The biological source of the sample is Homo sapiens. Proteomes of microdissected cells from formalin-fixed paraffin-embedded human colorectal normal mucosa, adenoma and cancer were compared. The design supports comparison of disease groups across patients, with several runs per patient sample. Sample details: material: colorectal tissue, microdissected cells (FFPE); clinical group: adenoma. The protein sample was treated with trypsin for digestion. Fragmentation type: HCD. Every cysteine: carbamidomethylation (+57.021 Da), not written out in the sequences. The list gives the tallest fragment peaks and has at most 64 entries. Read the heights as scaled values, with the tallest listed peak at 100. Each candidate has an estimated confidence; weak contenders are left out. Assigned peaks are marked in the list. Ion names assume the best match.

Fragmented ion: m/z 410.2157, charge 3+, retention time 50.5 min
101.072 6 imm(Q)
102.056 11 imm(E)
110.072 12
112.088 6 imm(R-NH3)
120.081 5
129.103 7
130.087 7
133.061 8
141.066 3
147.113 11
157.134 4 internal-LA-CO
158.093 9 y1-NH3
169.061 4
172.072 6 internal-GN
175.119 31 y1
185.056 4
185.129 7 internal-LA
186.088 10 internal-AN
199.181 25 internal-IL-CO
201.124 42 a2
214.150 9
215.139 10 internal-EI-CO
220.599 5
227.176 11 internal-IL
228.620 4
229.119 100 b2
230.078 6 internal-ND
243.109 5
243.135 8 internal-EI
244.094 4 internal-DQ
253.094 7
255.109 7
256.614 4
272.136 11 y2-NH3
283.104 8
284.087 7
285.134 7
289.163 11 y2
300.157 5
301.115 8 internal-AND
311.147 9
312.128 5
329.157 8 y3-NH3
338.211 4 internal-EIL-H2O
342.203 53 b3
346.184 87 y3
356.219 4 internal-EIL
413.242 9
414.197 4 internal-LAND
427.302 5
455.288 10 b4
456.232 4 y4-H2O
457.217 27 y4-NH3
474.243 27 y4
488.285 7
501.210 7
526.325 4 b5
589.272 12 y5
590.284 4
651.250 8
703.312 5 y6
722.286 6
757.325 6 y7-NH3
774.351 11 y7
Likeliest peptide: VEILANDQGNR
Estimated confidence: 50%
Lower-ranked matches: VEIIANDQGNR (confidence 50%)